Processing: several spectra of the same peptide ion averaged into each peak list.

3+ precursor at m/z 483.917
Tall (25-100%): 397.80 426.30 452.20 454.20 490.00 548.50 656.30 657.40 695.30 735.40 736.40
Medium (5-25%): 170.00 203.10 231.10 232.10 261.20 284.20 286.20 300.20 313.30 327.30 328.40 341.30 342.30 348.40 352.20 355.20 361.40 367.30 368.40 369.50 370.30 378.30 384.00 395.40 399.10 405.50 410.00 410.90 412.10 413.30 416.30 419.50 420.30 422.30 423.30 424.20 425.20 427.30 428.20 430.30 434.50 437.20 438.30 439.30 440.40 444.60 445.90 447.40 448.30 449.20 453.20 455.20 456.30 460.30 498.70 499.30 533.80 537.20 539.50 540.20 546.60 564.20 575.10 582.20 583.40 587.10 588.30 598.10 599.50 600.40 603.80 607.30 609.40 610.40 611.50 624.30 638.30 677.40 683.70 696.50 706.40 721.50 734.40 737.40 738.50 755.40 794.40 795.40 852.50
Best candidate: E[Glu->pyro-Glu]GDAVQLVGFGTFK
Chance of being right: 99%
PTMs: cyclisation to pyroglutamate on E1
Monoisotopic mass: 1448.7300 Da
Source protein: DNA-binding protein HU-alpha (hupA, P0ACF0)
Species: Escherichia coli
Matched peaks: 284.20 -> b3 | 348.40 -> b7++ | 378.30 -> y7++ | 397.80 -> b8++ | 426.30 -> b9++ | 452.20 -> y4 | 453.20 -> y4 M+1 | 454.20 -> b5 | 455.20 -> b5 M+1 | 498.70 -> y9++ | 548.50 -> y10++ | 564.20 -> b6-H2O | 582.20 -> b6 | 638.30 -> y6-H2O | 656.30 -> y6 | 657.40 -> y6 M+1 | 695.30 -> b7 | 755.40 -> y7 | 794.40 -> b8 | 795.40 -> b8 M+1

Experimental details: Sample from Escherichia coli. The experiment used CID for fragmentation. Fragment masses are of low resolution, good to about 0.5 m/z.